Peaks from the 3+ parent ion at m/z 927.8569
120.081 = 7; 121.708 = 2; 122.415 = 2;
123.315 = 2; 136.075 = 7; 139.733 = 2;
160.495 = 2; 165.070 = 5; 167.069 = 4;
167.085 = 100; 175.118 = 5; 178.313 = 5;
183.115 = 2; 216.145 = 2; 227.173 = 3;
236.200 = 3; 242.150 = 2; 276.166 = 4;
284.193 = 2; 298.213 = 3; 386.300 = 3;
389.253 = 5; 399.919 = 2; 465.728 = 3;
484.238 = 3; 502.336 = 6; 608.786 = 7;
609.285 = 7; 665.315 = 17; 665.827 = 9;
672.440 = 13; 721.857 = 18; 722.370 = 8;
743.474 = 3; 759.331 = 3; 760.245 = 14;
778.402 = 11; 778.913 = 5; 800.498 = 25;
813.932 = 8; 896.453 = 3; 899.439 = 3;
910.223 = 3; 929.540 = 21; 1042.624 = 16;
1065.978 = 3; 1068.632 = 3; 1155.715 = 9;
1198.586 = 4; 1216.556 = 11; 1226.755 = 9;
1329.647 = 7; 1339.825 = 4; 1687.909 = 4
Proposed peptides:
- NGPVAM(+15.99)VGSAAMGGILLALIEGAGILLTR - 50%
- NGPVAMVGSAAM(+15.99)GGILLALIEGAGILLTR - 40%
Same sequence; the site is what is uncertain.
Protein: Mitochondrial import inner membrane translocase subunit Tim17-A (TIMM17A, Q99595)
Position in protein: 107-135
Fragment assignments, taking the likeliest candidate: 175.118 -> y1 | 242.150 -> int(AGI) | 276.166 -> y2 | 298.213 -> int(LLA) | 389.253 -> y3 | 502.336 -> y4 | 672.440 -> y6 | 743.474 -> y7 | 800.498 -> y8 | 929.540 -> y9 | 1042.624 -> y10 | 1155.715 -> y11 | 1216.556 -> b14 | 1226.755 -> y12 | 1329.647 -> b15 | 1339.825 -> y13

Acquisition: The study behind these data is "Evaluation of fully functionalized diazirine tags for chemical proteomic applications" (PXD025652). The specimen is from Homo sapiens. Digestion enzyme: trypsin. Note that the data were acquired on Orbitrap Fusion Lumos with HCD fragmentation.